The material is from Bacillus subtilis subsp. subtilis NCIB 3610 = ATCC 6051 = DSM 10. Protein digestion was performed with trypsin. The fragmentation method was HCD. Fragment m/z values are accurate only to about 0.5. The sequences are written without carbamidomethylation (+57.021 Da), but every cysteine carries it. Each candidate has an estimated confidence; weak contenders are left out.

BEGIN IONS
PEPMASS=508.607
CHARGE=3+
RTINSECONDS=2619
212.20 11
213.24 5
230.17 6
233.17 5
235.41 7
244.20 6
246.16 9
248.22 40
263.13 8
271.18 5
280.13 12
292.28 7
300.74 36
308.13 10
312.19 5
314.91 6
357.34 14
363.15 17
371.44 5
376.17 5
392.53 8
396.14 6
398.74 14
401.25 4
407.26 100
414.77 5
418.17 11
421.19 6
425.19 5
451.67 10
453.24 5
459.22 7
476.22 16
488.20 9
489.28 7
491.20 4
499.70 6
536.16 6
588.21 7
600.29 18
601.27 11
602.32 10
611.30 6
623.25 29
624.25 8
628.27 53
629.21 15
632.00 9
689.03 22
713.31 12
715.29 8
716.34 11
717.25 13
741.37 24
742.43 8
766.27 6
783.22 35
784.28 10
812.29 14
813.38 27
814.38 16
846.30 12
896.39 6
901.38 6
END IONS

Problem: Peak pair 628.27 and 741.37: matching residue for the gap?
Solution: The gap is 113.10, which matches leucine or isoleucine (L/I), residue mass 113.08.

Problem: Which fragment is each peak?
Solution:
248.22 y2
312.19 y5++
363.15 y3
392.53 y6++
418.17 b3
451.67 b7++
459.22 y4-NH3
476.22 y4
600.29 a5
611.30 b5-NH3
623.25 y5
624.25 y5 iso1
628.27 b5
629.21 b5 iso1
632.00 y10++
689.03 y11++
741.37 b6
742.43 b6 iso1
766.27 y6-NH3
783.22 y6
784.28 y6 iso1
896.39 y7
901.38 b7

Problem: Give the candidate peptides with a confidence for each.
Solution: FNRPIICFIDTK - 99%

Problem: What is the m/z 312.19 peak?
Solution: The peak at m/z 312.19 is the ion y5++, which here means the last 5 residues (FIDTK), charge 2+.

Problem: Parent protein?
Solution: Acetyl-coenzyme A carboxylase carboxyl transferase subunit alpha (accA, O34847), residues 149 to 160.

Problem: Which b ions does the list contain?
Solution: b3, b5, b6 and b7.